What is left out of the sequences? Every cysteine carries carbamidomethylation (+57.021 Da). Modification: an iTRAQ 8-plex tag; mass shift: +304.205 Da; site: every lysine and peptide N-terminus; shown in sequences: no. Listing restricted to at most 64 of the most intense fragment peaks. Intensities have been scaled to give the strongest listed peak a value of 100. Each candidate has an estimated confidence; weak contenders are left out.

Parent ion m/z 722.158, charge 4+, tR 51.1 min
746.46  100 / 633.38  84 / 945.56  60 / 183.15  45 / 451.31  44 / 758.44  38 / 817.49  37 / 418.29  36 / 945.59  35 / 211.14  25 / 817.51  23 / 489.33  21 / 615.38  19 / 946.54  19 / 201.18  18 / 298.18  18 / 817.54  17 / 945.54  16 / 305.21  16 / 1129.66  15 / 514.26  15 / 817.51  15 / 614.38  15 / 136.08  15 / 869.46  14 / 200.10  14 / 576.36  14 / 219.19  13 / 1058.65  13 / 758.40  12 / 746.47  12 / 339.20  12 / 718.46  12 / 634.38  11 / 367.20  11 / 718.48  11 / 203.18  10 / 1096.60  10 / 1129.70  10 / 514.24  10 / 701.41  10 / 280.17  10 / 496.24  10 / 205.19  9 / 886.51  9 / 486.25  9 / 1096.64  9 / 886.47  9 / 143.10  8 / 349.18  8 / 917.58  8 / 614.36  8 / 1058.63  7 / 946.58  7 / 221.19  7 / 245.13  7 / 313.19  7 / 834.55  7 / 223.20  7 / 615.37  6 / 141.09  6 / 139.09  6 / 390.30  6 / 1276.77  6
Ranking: {"LASGLAQLAFPLSSEPIQGSYK": "very strong"}
Modifications: only the fixed ones
Elemental formula: C118[13C]14H213N31[15N]2O38
Monoisotopic mass: 2884.6160 Da
Backbone bonds with an ion: 15 of 21
Protein's organism: Felis catus
Measured neutral mass: 2884.603 Da
Residues whose order the peaks leave open: P11-E15, P16-Q18
Peak identities: 451.31 (y1) | 614.38 (y2) | 701.41 (y3) | 758.44 (y4) | 1096.64 (y7) | 418.29 (b1) | 489.33 (b2) | 576.36 (b3) | 633.38 (b4) | 746.47 (b5) | 817.51 (b6) | 945.56 (b7) | 1058.65 (b8) | 1129.70 (b9) | 1276.77 (b10) | 869.46 (y5-NH3) | 615.38 (b4-H2O) | 390.30 (a1) | 313.19 (int. LAQ) | 339.20 (int. PIQ) | 136.08 (Imm-Y) | 305.21 (cleaved tag)

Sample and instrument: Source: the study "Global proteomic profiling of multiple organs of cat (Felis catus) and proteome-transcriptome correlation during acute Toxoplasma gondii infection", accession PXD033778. The biological source of the sample is Felis catus. Experimental condition: time: 7 days post-infection. The proteins were cleaved with trypsin. Which instrument? TripleTOF 5600.